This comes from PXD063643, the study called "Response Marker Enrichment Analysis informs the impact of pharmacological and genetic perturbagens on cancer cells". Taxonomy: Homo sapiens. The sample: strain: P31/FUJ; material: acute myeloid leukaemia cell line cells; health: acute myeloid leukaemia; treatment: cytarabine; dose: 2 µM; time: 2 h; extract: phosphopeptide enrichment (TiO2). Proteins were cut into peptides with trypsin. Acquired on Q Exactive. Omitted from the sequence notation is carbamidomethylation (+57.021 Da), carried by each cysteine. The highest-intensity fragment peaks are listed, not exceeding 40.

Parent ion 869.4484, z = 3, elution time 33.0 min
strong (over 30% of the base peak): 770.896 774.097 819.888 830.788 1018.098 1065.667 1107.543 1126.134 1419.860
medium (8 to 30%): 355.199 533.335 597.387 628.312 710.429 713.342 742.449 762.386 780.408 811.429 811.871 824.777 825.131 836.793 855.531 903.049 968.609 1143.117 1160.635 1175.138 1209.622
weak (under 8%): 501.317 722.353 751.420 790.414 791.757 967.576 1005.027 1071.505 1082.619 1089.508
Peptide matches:
  T(ph)SSSETEEKKPEKPLILQSLGPK: 40%
  TSS(ph)SETEEKKPEKPLILQSLGPK: 40%
  TS(ph)SSETEEKKPEKPLILQSLGPK: 15%
  TSSS(ph)ETEEKKPEKPLILQSLGPK: 5%
The fragments leave the site open.
Protein match: CD2-associated protein (CD2AP, Q9Y5K6)
Observed mass: 2605.323 Da
Peaks accounted for for the leading candidate: internal KPE at 355.199 | y10++ at 533.335 | y11++ at 597.387 | y13++ at 710.429 | b13-H3PO4++ at 722.353 | y7 at 742.449 | parent-H3PO4+++ at 836.793 | y8 at 855.531 | y16++ at 903.049 | y17++ at 967.576 | y9 at 968.609 | y18++ at 1018.098 | y10 at 1065.667 | y19++ at 1082.619 | b10-H3PO4 at 1089.508 | y20++ at 1126.134 | y21-H2O++ at 1160.635 | y13 at 1419.860